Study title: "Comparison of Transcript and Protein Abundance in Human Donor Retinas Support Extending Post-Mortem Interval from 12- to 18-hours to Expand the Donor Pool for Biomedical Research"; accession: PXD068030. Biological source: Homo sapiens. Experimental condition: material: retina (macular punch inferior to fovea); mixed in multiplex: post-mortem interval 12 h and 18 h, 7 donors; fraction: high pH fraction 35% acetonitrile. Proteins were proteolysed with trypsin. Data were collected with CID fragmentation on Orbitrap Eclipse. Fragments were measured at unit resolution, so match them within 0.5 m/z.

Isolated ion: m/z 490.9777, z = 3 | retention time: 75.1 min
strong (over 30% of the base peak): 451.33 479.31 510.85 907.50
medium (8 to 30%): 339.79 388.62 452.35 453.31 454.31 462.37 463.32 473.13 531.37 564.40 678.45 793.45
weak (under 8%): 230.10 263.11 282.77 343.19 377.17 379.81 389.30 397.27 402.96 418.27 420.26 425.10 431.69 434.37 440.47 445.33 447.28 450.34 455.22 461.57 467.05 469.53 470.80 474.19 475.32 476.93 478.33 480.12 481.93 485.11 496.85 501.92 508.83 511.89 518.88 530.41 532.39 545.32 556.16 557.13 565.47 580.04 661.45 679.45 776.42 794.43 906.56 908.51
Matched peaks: no ion series assigned
Peptide call: no confident match
Precursor neutral mass: 1469.911 Da